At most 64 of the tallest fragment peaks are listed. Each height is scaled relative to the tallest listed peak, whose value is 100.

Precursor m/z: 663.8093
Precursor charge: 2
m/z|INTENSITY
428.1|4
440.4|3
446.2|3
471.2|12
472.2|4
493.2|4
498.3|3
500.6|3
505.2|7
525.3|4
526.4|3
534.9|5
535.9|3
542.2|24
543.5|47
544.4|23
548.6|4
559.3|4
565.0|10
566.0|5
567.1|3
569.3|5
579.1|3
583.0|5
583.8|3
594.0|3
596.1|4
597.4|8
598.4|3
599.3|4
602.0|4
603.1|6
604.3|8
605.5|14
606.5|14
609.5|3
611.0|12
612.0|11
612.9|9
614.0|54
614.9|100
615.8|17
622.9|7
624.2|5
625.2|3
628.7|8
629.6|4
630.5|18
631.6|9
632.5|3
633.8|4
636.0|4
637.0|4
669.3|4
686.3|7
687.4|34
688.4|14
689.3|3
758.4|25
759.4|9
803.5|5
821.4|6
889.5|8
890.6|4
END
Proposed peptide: AAS(+79.97)QMAGSPSVLK
Estimated confidence: secure, 99%
Molecular formula: C52H92N15O21PS
Theoretical neutral mass: 1325.6051 Da
Explained intensity: 54%
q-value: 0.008
Precursor neutral mass: 1325.604 Da
Order not fixed by the main ion series: A1-Q4, S10-K13
Explained peaks: 446.2 (y4); 471.2 (b5-H3PO4); 472.2 (b5-H3PO4 iso1); 525.3 (y5-H2O); 542.2 (b6-H3PO4); 543.5 (y5); 544.4 (y5 iso1); 599.3 (b7-H3PO4); 614.9 (parent-H3PO4^2); 630.5 (y6); 631.6 (y6 iso1); 669.3 (y7-H2O); 686.3 (b8-H3PO4); 687.4 (y7); 688.4 (y7 iso1); 758.4 (y8); 759.4 (y8 iso1); 889.5 (y9); 890.6 (y9 iso1)

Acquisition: Sample source (organism): Arabidopsis thaliana. Sample details: material: whole cell extract phosphopeptides; treatment: in vitro kinase reaction with SnRK2.6; extract: phosphopeptide enrichment; atp label: 16O4-ATP and 18O4-ATP reactions mixed. The protein sample was treated with trypsin for digestion. These spectra were measured on LTQ Orbitrap Velos. Fragment tolerance: 0.5 m/z.